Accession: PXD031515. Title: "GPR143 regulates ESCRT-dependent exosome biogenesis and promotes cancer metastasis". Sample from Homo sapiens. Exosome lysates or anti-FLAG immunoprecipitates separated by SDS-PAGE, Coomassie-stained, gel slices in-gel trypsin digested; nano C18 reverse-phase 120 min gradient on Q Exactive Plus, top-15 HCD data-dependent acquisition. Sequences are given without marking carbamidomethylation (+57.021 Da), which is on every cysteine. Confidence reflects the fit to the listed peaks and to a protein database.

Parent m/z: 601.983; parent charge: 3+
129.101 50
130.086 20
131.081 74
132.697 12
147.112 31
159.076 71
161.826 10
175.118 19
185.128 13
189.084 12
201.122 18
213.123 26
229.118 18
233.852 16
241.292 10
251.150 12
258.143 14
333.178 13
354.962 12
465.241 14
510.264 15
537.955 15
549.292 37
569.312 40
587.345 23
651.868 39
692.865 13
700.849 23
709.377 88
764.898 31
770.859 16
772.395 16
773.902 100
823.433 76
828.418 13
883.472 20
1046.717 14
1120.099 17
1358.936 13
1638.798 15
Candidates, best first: unassigned
Observed mass: 1802.927 Da